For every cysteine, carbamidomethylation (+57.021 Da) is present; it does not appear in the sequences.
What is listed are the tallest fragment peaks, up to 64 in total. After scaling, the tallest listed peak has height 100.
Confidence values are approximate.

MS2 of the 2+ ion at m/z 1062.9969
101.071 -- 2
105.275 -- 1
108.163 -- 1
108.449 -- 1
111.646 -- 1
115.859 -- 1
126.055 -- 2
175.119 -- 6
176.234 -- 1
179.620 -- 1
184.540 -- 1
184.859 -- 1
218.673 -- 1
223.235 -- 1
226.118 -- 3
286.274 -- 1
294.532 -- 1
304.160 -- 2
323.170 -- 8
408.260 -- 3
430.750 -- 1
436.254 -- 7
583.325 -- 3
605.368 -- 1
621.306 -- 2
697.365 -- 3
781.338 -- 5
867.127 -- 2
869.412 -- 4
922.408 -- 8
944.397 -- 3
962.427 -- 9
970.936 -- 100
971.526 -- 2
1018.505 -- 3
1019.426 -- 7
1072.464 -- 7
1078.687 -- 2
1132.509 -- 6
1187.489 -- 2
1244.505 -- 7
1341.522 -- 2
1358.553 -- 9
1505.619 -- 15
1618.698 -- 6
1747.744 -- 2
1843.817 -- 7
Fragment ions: 175.119 y1, 621.306 y5, 781.338 y6, 944.397 y7, 1072.464 y8, 1187.489 y9, 1244.505 y10, 1358.553 y11, 1505.619 y12, 1618.698 y13, 1843.817 y15, 922.408 y15(2+), 970.936 y16(2+), 1341.522 y11-NH3, 962.427 y16-NH3(2+), 226.118 internal-PQ, 323.170 internal-PPQ, 436.254 internal-LPPQ, 583.325 internal-PPQIF, 697.365 internal-PPQIFN, 101.071 imm. Q
Putative peptide: ALPPQIFNGDQYCGNFQR
Probability: 0.99
Modifications: only the fixed ones; Mass error: -2.6 ppm; Intensity explained: 80%; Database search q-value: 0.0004; Protein: SH3 domain-binding glutamic acid-rich-like protein (LOC116303176, A0A6P8INB4); Residues: 60-77; Order not fixed by the main ion series: A1-L2, P4-Q5, G14-Q17

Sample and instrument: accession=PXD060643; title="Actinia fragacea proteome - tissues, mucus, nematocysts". organism=Actinia fragacea. The sample: material: nematocysts; extract: SDT buffer protein extract, trypsin digest. Proteins were digested with trypsin. Acquired on Q Exactive HF.